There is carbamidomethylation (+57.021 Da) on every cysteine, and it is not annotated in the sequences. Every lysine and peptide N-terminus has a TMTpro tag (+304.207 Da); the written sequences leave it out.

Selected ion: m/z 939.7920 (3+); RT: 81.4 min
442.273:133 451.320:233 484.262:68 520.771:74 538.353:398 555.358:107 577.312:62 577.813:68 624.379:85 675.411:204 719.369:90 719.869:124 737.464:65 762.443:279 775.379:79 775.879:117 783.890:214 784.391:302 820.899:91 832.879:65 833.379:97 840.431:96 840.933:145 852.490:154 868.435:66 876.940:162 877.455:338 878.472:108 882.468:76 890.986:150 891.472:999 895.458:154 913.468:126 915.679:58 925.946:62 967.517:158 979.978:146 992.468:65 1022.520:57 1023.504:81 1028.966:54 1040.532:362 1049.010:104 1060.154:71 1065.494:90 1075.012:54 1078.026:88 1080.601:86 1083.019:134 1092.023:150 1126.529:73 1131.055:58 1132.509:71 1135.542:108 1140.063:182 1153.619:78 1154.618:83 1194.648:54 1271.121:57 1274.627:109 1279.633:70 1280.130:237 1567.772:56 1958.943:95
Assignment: HIS(+79.97)LDDINNEEIYDSHSK
Conf.: confident
Could also be: nothing close
Modified residues: phosphorylation on S3
Chemical formula: C106[13C]14H188N27[15N]4O44P
Theoretical neutral mass: 2816.3515 Da
Precursor mass error: +0.9 ppm
Share of listed intensity explained: 52%
Bonds covered: 9 of 17
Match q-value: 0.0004
Protein: Uncharacterized protein (PF3D7_1312800, Q8IEJ4)
Location: 1553-1570
Organism: Plasmodium falciparum
Neutral mass: 2816.354 Da
Peak labels:
mz,ion
451.320,y1+
538.353,y2+
675.411,y3+
762.443,y4+
1040.532,y6+
520.771,y6++
1153.619,y7+
577.312,y7++
876.940,y12++
442.273,b1+
555.358,b2+
1065.494,b6+
832.879,b11++
1022.520,y6-H2O+
1023.504,y6-NH3+
868.435,y12-NH3++
925.946,y13-NH3++
1083.019,y16-H3PO4++
624.379,b3-H3PO4+
737.464,b4-H3PO4+
852.490,b5-H3PO4+
967.517,b6-H3PO4+
484.262,b6-H3PO4++
1080.601,b7-H3PO4+
1194.648,b8-H3PO4+
719.369,b10-H3PO4++
783.890,b11-H3PO4++
840.431,b12-H3PO4++
577.813,y7++ iso1
719.869,b10-H3PO4++ iso1
784.391,b11-H3PO4++ iso1
833.379,b11++ iso1
840.933,b12-H3PO4++ iso1
1154.618,y7+ iso1

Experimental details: The sample was taken from Plasmodium falciparum 3D7. The study examines how stimulation loop phosphorylation (T695) and cGMP binding regulate the Plasmodium falciparum cGMP-dependent protein kinase PKG during egress. Schizonts from a PKG-GFP control line and rapamycin-treated T695A and T695E mutant lines were synchronised with compound 2, released for 15 minutes, and profiled by TMTpro 18-plex phosphoproteomics. All conditions are mixed in each run. The sample: strain: 3D7; material: schizonts; treatment: compound 2 for 2 h then washout for 15 min; extract: phosphopeptides (SMOAC TiO2 and Fe-NTA), high pH reversed-phase fraction; tmt mix: PKG-GFP control, pkg T695A and pkg T695E lines (rapamycin treated), 3 biological x 2 technical replicates; fraction: 4. The protein sample was treated with trypsin for digestion. Fragmentation by CID; spectra measured on Orbitrap Eclipse.